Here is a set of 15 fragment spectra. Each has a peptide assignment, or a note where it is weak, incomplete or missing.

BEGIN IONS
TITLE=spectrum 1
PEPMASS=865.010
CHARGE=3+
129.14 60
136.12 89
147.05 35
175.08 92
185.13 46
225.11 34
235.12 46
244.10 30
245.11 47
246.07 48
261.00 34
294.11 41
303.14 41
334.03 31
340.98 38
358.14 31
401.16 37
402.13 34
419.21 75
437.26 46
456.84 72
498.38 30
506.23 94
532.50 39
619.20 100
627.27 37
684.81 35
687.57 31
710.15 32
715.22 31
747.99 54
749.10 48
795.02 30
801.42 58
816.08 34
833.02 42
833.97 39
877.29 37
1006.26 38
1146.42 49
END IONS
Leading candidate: HSS[+79.9663]YPAGTEEDEGM[+15.9949]EEELSPFR - 80% or HS[+79.9663]SYPAGTEEDEGM[+15.9949]EEELSPFR - 10% or HSSYPAGT[+79.9663]EEDEGM[+15.9949]EEELSPFR - 5%
The site of the modification is ambiguous.
Protein: Bcl2-associated agonist of cell death (Bad, Q61337); Protein positions: 110-131
Peaks accounted for for the leading candidate:
y(1) 175.08
y(3) 419.21
y(4) 506.23
y(5) 619.20
y(7) 877.29
y(8) 1006.26
b(2) 225.11
y(3)-H2O 401.16
b(3)-H3PO4 294.11
b(9)-H3PO4(2+) 456.84
immonium Y 136.12

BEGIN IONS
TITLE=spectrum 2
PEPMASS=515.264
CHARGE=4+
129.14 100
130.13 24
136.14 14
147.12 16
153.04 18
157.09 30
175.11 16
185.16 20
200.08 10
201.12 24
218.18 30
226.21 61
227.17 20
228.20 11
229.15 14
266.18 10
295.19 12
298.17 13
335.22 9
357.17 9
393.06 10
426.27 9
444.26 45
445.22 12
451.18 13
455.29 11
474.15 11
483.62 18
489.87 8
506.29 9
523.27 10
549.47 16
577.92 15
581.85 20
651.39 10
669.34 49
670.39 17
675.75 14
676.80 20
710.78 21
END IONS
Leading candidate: SPMPKS[+79.9663]PVEEVKPKPEAK - 80% or S[+79.9663]PMPKSPVEEVKPKPEAK - 15%
The site of the modification is ambiguous.
Protein: Neurofilament medium polypeptide (Nefm, P08553); Protein positions: 605-622
Peaks accounted for for the leading candidate:
y(1) 147.12
y(2) 218.18
y(4) 444.26
y(6) 669.34
y(6)(2+) 335.22
y(10)(2+) 577.92
b(2) 185.16
y(1)-H2O 129.14
y(2)-NH3 201.12
y(4)-H2O 426.27
y(6)-H2O 651.39
b(3)-H2O 298.17
b(5)-H2O 523.27
a(2) 157.09
y(4) 13C 445.22
y(6) 13C 670.39

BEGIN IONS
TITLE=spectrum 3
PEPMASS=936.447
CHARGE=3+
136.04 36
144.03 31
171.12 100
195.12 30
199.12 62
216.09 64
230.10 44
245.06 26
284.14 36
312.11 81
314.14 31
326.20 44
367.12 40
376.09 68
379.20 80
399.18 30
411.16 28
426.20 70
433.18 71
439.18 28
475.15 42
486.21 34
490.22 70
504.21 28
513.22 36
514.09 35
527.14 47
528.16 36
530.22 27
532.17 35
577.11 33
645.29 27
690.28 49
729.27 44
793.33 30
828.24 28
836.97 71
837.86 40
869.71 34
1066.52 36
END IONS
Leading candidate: no reliable match

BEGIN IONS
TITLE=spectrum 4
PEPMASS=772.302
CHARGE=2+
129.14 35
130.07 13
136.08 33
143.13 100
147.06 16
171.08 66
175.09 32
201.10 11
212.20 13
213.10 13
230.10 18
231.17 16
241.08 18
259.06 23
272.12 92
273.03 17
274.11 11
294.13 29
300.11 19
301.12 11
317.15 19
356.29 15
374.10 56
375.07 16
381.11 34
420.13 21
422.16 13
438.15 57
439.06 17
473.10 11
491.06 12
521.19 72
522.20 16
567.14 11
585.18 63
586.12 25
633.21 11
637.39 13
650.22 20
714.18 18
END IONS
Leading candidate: no peptide assigned

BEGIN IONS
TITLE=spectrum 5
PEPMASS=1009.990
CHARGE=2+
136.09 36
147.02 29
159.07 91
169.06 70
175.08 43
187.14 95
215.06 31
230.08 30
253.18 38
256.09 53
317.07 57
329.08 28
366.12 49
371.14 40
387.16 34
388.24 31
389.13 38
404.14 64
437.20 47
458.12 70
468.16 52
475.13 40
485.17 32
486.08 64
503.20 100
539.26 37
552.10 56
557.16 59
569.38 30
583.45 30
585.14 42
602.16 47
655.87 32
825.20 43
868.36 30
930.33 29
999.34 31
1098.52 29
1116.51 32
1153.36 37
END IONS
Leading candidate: no reliable match

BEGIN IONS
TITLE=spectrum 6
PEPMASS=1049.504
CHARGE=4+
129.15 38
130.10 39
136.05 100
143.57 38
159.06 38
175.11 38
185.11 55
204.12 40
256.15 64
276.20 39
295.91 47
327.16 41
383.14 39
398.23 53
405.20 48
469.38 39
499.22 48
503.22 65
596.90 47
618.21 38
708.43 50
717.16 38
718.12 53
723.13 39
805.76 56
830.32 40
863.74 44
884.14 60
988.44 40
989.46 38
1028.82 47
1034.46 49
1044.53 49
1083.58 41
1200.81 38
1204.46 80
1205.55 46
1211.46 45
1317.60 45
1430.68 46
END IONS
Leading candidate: unidentified

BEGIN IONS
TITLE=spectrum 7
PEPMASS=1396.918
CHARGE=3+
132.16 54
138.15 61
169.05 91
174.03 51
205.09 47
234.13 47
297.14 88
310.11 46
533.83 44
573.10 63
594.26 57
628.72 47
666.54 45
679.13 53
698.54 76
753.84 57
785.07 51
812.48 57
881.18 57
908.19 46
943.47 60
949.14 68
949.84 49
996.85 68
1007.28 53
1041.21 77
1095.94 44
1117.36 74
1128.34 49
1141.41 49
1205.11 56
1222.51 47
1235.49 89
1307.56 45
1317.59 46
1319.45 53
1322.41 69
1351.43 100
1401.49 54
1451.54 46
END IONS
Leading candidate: none found

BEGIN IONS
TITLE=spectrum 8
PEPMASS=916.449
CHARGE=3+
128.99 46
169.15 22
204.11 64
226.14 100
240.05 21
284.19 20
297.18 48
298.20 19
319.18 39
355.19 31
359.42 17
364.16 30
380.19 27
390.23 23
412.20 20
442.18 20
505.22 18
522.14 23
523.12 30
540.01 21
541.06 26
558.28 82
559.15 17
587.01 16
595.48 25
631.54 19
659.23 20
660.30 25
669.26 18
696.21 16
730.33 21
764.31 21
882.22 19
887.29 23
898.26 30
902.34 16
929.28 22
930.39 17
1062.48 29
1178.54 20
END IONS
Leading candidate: unidentified

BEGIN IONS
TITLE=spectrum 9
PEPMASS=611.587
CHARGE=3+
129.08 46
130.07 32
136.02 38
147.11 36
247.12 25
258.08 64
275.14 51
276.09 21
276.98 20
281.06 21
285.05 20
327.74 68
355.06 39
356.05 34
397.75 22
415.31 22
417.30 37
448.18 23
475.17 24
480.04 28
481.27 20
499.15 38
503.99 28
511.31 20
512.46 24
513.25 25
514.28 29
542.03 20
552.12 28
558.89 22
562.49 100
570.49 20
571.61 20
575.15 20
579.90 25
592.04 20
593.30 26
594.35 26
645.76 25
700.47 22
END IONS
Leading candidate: unidentified

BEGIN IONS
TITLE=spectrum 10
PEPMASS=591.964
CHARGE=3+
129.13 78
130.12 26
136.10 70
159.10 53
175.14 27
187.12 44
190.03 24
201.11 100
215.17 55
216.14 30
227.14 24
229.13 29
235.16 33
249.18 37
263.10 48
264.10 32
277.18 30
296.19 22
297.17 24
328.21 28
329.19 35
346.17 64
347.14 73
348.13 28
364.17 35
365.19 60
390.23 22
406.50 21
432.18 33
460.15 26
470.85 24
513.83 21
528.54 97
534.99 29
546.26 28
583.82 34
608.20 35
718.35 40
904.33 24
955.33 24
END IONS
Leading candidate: unidentified

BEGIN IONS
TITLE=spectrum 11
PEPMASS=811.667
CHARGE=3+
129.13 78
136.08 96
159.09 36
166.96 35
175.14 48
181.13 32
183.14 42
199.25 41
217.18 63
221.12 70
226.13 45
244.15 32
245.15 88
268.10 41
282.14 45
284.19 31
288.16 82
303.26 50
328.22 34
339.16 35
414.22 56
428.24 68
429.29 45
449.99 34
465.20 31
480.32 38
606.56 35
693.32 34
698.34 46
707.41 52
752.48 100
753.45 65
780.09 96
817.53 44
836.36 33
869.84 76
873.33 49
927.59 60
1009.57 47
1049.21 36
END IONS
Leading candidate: DET[+79.9663]FGEYSDSDEKPLKGS[+79.9663]LR - 75% or DET[+79.9663]FGEYSDS[+79.9663]DEKPLKGSLR - 10% or DETFGEY[+79.9663]SDSDEKPLKGS[+79.9663]LR - 5%
The site of the modification is ambiguous.
Protein: Neural cell adhesion molecule L1-like protein (Chl1, P70232); Protein positions: 1131-1150
Peaks accounted for for the leading candidate:
y(1) 175.14
y(2) 288.16
y(6) 753.45
b(2) 245.15
y(7)-H3PO4 752.48
a(2) 217.18
b(3)-H3PO4 or y(6)-H3PO4(2+) 328.22
b(10)(2+) or y(11)-H3PO4(2+) 606.56
immonium Y 136.08

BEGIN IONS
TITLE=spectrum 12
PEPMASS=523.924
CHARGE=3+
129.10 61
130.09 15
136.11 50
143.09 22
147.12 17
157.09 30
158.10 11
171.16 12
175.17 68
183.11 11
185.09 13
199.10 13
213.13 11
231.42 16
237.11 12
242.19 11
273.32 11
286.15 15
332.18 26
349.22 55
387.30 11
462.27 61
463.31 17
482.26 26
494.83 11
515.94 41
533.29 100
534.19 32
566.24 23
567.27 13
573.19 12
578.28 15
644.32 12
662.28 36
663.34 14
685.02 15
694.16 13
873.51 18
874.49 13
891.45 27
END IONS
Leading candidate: TPS[+79.9663]LKGLMEAISDK - 70% or T[+79.9663]PSLKGLMEAISDK - 30%
The site of the modification is ambiguous.
Protein: Grainyhead-like protein 1 homolog (Grhl1, Q921D9); Protein positions: 550-563
Peaks accounted for for the leading candidate:
y(1) 147.12
y(3) 349.22
y(3)(2+) 175.17
y(4) 462.27
y(5) 533.29
y(6) 662.28
y(9)(2+) 482.26
b(2) 199.10
y(1)-H2O 129.10
y(6)-H2O 644.32
b(6)-H3PO4 566.24
b(8)-NH3 891.45
a(2) 171.16
y(4) 13C 463.31
y(5) 13C 534.19

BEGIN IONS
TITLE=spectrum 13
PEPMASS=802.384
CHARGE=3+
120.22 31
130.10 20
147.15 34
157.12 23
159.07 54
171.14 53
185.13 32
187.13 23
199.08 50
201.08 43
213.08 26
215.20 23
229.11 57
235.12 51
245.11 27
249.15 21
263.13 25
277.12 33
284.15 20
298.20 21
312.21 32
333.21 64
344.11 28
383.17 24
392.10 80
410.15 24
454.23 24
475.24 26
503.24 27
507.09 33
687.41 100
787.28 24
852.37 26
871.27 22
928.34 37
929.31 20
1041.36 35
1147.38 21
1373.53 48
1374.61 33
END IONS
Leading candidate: unknown

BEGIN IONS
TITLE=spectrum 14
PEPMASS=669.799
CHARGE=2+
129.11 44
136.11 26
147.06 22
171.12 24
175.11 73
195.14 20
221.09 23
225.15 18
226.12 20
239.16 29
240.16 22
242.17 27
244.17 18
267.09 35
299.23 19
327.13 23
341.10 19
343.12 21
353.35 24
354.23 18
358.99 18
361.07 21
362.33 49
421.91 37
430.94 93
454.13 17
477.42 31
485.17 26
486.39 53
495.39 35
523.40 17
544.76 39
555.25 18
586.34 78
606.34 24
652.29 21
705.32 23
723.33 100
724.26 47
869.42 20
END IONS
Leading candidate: KIGSVMVTT[+79.9663]S[+79.9663]R - 60% or KIGSVMVT[+79.9663]TS[+79.9663]R - 25%
The site of the modification is ambiguous.
Protein: Late secretory pathway protein AVL9 homolog (Avl9, Q80U56); Protein positions: 592-602
Peaks accounted for for the leading candidate:
y(1) 175.11
y(5) 723.33
y(5)(2+) 362.33
y(7)(2+) 477.42
b(2) 242.17
b(3) 299.23
b(5) 485.17
y(2)-H3PO4 244.17
y(5)-H2O 705.32
b(2)-NH3 225.15
y(5) 13C 724.26

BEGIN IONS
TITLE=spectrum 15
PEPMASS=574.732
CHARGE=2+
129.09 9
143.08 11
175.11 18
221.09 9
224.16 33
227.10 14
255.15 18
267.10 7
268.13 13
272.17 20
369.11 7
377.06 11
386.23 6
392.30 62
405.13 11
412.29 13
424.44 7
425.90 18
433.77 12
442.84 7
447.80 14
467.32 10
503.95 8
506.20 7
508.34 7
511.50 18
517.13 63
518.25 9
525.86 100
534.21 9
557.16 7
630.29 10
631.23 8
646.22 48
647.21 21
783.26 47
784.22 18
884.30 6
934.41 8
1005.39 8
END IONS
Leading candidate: S[+79.9663]PTHEMNPR - 98%
Formula: C43H70N15O18PS; Calculated mass: 1147.4482 Da; Protein: Opalin (Opalin, Q7M750); Protein positions: 90-98
Peaks accounted for:
y(1) 175.11
y(2) 272.17
y(3) 386.23
y(4) 517.13
y(5) 646.22
y(6) 783.26
y(6)(2+) 392.30
y(7) 884.30
y(7)(2+) 442.84
y(2)-NH3 255.15
y(3)-NH3 369.11
y(7)-H2O(2+) 433.77
b(3)-H3PO4 268.13
b(4)-H3PO4 405.13
b(5)-H3PO4 534.21
parent-H3PO4(2+) 525.86
y(4) 13C 518.25
y(5) 13C 647.21
y(6) 13C 784.22

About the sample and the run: Organism: Mus musculus. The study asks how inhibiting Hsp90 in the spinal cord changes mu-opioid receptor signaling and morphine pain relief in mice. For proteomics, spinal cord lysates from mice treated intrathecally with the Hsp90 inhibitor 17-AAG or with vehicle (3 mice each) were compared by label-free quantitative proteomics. Instrument for these spectra: Orbitrap Fusion Lumos. Fragments were measured at unit resolution, so match them within 0.5 m/z.